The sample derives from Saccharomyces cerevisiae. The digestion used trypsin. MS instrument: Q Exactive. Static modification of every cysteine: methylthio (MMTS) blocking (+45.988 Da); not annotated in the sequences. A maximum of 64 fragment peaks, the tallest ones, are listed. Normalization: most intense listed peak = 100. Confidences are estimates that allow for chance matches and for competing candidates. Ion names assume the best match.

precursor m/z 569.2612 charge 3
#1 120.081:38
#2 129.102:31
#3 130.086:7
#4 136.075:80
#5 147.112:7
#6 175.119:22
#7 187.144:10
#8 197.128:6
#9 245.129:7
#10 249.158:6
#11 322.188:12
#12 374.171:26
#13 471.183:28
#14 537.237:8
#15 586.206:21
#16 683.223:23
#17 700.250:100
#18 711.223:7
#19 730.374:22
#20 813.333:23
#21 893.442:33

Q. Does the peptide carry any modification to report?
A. The answer is no.

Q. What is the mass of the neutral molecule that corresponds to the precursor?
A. With 1.00728 as the proton mass, (m/z − 1.00728) × 3 = 1704.762 Da.

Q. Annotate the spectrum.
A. {"y(1)": 175.12, "y(2)": 322.19, "y(3)": 471.18, "y(4)": 586.21, "y(5)": 700.25, "y(6)": 813.33, "b(6)": 730.37, "b(7)": 893.44, "y(5)-NH3": 683.22, "internal PF": 245.13, "internal PFE": 374.17, "internal PFEY": 537.24, "imm F": 120.08, "imm Y": 136.08}

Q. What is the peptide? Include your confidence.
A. LDKPFEYLNDCFR - 99%